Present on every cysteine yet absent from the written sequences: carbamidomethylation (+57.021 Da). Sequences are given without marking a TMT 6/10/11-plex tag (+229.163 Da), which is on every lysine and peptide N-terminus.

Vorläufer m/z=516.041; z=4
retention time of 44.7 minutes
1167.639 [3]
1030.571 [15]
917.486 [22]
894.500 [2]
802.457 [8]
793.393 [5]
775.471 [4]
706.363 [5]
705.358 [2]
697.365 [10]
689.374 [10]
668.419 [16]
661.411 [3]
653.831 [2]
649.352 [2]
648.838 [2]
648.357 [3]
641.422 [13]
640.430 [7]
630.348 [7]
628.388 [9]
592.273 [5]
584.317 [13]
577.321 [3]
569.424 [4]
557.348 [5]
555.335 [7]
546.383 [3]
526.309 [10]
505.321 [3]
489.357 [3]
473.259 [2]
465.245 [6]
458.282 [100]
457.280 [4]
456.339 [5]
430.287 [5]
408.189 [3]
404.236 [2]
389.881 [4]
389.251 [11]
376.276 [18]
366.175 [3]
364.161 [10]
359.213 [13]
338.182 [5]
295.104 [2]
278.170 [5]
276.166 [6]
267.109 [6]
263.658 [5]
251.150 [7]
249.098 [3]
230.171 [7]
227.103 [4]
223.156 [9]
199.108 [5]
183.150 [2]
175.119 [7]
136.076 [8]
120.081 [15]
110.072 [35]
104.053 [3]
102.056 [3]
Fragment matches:
| m/z | ion |
|---|---|
| 175.119 | y1 +R |
| 276.166 | y2 +T |
| 389.251 | y3 +L |
| 526.309 | y4 +H |
| 263.658 | y4^2+ |
| 689.374 | y5 +Y |
| 802.457 | y6 +I |
| 917.486 | y7 +D |
| 1030.571 | y8 +I |
| 584.317 | y9^2+ +H |
| 389.881 | y9^3+ |
| 648.838 | y10^2+ +E |
| 697.365 | y11^2+ +P |
| 465.245 | y11^3+ |
| 359.213 | b1 +E |
| 458.282 | b2 +V |
| 555.335 | b3 +P |
| 668.419 | b4 +I |
| 630.348 | b9^2+ |
| 430.287 | a2 |
| 199.108 | int. PE-CO |
| 223.156 | int. HI-CO |
| 227.103 | int. PE |
| 249.098 | int. EH-H2O |
| 251.150 | int. HI |
| 267.109 | int. EH |
| 364.161 | int. PEH |
| 366.175 | int. HID |
| 592.273 | int. PEHID |
| 705.358 | int. PEHIDI |
| 102.056 | Imm-E |
| 110.072 | Imm-H |
| 136.076 | Imm-Y |
| 230.171 | whole tag |
Proposed peptide: EVPIPEHIDIYHLTR
Match confidence: very high, 99%
Molecular formula: C92[13C]4H150N23[15N]O26
Calculated monoisotopic mass: 2060.1258 Da
Matched intensity: 72%
Cleavages seen: 14 of 14
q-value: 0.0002
Organism: Rattus norvegicus
Measured neutral mass: 2060.135 Da
Residues whose order the peaks leave open: none

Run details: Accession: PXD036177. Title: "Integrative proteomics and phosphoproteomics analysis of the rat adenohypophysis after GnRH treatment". Origin (species): Rattus norvegicus. Sample details: material: adenohypophysis; multiplexed conditions: negative control and GnRH (gonadorelin) treated. Cleavage enzyme: trypsin. Measured on Q Exactive HF (HCD).